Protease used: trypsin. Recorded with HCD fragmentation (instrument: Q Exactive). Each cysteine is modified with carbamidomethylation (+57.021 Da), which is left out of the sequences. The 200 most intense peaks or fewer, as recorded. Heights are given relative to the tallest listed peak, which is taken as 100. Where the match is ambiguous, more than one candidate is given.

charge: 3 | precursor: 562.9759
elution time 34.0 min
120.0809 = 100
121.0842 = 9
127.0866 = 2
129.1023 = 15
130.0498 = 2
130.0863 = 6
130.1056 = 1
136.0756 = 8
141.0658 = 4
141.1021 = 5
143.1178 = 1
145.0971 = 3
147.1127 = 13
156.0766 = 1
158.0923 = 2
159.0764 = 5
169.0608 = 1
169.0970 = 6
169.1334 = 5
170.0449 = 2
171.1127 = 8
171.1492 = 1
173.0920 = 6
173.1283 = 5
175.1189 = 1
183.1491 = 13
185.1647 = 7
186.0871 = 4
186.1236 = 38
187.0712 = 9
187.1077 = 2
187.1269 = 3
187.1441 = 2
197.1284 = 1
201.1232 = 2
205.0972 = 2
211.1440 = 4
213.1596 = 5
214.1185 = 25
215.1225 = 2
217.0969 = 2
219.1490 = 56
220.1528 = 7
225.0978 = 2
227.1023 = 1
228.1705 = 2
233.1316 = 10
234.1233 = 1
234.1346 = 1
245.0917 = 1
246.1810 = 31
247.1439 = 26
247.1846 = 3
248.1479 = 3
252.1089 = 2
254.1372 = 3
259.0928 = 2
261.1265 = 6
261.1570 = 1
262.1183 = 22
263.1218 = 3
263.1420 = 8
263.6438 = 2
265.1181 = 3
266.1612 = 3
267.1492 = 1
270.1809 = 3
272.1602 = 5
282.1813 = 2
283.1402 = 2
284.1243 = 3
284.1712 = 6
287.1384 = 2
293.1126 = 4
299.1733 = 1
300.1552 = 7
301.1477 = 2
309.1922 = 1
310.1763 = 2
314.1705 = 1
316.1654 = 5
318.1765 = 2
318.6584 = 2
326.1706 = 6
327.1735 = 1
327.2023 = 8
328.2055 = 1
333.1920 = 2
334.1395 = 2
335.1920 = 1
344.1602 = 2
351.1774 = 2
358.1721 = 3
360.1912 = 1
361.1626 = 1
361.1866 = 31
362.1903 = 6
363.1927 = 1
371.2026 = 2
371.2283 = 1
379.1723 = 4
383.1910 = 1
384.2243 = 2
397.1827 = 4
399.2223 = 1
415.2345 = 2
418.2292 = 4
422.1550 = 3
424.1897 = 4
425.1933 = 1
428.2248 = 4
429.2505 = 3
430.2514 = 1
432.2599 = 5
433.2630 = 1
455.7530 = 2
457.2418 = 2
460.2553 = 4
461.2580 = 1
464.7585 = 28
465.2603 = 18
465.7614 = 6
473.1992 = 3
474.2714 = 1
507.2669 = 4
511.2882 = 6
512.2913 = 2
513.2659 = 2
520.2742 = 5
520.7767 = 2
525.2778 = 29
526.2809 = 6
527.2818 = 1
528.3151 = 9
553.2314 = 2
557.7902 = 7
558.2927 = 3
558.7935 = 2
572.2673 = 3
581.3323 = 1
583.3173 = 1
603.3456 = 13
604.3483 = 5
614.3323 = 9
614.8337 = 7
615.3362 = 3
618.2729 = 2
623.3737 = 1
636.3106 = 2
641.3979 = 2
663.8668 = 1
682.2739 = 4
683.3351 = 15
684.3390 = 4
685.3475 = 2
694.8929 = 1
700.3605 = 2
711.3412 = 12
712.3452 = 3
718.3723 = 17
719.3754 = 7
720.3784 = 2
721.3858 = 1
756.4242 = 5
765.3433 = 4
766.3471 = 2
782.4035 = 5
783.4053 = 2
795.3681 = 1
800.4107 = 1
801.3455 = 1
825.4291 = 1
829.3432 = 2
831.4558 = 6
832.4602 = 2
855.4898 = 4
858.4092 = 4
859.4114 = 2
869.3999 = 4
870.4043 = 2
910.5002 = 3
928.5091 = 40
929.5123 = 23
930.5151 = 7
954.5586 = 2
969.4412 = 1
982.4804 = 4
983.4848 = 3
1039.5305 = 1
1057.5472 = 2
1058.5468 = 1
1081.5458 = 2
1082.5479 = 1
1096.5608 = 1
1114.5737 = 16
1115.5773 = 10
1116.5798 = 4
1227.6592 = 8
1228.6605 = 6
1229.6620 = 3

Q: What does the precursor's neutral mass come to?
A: 1685.906 Da, where the mass equals 3 times (m/z − 1.00728).

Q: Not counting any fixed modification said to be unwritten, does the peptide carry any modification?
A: Modifications to report: none.

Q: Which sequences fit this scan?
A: VFNVLGEPIDGKGDVK (secure, 99%)

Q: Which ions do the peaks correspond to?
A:
| m/z | ion |
|---|---|
| 147.11 | y1 |
| 246.18 | y2 |
| 418.23 | y4 |
| 603.35 | y6 |
| 718.37 | y7 |
| 831.46 | y8 |
| 928.51 | y9 |
| 464.76 | y9++ |
| 1057.55 | y10 |
| 1114.57 | y11 |
| 557.79 | y11++ |
| 1227.66 | y12 |
| 614.33 | y12++ |
| 247.14 | b2 |
| 361.19 | b3 |
| 460.26 | b4 |
| 129.10 | y1-H2O |
| 130.09 | y1-NH3 |
| 228.17 | y2-H2O |
| 528.32 | y5-H2O |
| 700.36 | y7-H2O |
| 351.18 | y7-NH3++ |
| 910.50 | y9-H2O |
| 455.75 | y9-H2O++ |
| 520.27 | y10-H2O++ |
| 1096.56 | y11-H2O |
| 344.16 | b3-NH3 |
| 219.15 | a2 |
| 333.19 | a3 |
| 432.26 | a4 |
| 143.12 | internal LG-CO |
| 159.08 | internal GE-CO |
| 169.06 | internal GE-H2O |
| 171.11 | internal LG |
| 183.15 | internal PI-CO |
| 185.16 | internal VL-CO |
| 186.12 | internal GK |
| 187.07 | internal GE |
| 211.14 | internal PI |
| 213.16 | internal VL |
| 214.12 | internal NV |
| 227.10 | internal EP |
| 234.12 | internal FN-CO |
| 262.12 | internal FN |
| 270.18 | internal VLG |
| 284.12 | internal GEP |
| 300.16 | internal LGE |
| 301.15 | internal DGK |
| 326.17 | internal PID |
| 327.20 | internal NVL |
| 358.17 | internal DGKG |
| 383.19 | internal PIDG |
| 384.22 | internal NVLG |
| 399.22 | internal VLGE |
| 474.27 | internal FNVL |
| 511.29 | internal PIDGK |
| 120.08 | Imm-F |
| 121.08 | Imm-F isotope |
| 130.11 | y1-H2O isotope |
| 187.13 | internal GK isotope |
| 215.12 | internal NV isotope |
| 220.15 | a2 isotope |
| 247.18 | y2 isotope |
| 248.15 | b2 isotope |
| 263.12 | internal FN isotope |
| 327.17 | internal PID isotope |
| 328.21 | internal NVL isotope |
| 362.19 | b3 isotope |
| 363.19 | b3 2nd isotope |
| 433.26 | a4 isotope |
| 461.26 | b4 isotope |
| 465.26 | y9++ isotope |
| 465.76 | y9++ 2nd isotope |
| 512.29 | internal PIDGK isotope |
| 520.78 | y10-H2O++ isotope |
| 558.29 | y11++ isotope |
| 558.79 | y11++ 2nd isotope |
| 604.35 | y6 isotope |
| 614.83 | y12++ isotope |
| 615.34 | y12++ 2nd isotope |
| 719.38 | y7 isotope |
| 720.38 | y7 2nd isotope |
| 721.39 | y7 3rd isotope |
| 832.46 | y8 isotope |
| 929.51 | y9 isotope |
| 930.52 | y9 2nd isotope |
| 1058.55 | y10 isotope |
| 1115.58 | y11 isotope |
| 1116.58 | y11 2nd isotope |
| 1228.66 | y12 isotope |
| 1229.66 | y12 2nd isotope |
Probably co-isolated: M(+15.99)LYEEFFGEPGSHK (3+, m/z 562.92): b2 261.13, y2 284.17, y3 371.20, b3 424.19, y4 428.22, y5 525.28, b4 553.23, b5 682.27, y7 711.34, b6 829.34, y8 858.41